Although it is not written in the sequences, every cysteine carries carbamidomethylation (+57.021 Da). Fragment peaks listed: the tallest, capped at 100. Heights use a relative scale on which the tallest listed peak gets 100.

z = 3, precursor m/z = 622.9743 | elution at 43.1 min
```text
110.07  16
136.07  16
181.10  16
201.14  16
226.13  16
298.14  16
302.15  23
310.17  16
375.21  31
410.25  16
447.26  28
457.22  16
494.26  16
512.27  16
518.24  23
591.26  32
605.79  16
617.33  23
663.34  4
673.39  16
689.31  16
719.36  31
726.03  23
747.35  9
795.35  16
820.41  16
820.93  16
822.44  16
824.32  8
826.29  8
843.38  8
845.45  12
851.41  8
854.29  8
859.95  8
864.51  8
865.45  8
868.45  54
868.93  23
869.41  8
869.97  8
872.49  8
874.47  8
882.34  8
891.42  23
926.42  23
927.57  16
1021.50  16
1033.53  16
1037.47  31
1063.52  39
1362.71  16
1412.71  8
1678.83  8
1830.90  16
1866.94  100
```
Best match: MGLQINFHGDELHPMK, probability 99%
PTMs: none; Calculated mass: 1865.8917 Da; Bond coverage: 11 of 15; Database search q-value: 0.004; Neutral mass: 1865.901 Da
Ion assignments:
* 302.15 = b(3)
* 375.21 = y(3)
* 494.26 = y(4)-H2O
* 512.27 = y(4)
* 605.79 = y(10)++
* 719.36 = y(12)++
* 795.35 = b(14)++
* 851.41 = y(7)-H2O
* 859.95 = y(15)-NH3++
* 868.45 = y(15)++
* 869.41 = y(7)
* 926.42 = y(8)
* 1063.52 = y(9)
* 1678.83 = y(14)

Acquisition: Digestion: trypsin.